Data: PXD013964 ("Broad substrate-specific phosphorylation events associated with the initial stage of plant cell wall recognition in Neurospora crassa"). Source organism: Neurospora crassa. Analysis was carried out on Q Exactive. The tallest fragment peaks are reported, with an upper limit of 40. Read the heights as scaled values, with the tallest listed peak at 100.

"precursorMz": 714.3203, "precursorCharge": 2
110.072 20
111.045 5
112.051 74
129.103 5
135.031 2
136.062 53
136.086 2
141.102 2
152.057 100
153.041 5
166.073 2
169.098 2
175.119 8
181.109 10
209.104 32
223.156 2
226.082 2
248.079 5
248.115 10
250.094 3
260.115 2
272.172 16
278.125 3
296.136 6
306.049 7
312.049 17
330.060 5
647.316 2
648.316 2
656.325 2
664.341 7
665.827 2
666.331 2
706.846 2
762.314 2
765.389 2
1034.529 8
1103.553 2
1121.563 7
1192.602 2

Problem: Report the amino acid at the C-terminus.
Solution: R, arginine.

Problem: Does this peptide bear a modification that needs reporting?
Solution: Yes. The peptide carries the following: phosphorylation on S11.

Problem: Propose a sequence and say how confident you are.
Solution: HASPTATPPES[Phospho]PR (confidence 0.99)

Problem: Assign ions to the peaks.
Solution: 175.119 -> y1; 272.172 -> y2; 762.314 -> y6; 209.104 -> b2; 296.136 -> b3; 664.341 -> y6-H3PO4; 765.389 -> y7-H3PO4; 1034.529 -> y10-H3PO4; 1121.563 -> y11-H3PO4; 1192.602 -> y12-H3PO4; 278.125 -> b3-H2O; 648.316 -> b7-H2O; 181.109 -> a2; 110.072 -> immonium H

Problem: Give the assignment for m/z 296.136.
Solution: The peak at m/z 296.136 comes from b3, that is, the first 3 residues (HAS), charge 1+.

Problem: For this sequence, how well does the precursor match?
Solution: The deviation from the calculated m/z of 714.3194 is +1.3 ppm.

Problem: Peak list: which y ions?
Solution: y1, y2 and y6.

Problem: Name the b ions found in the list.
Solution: b2 and b3.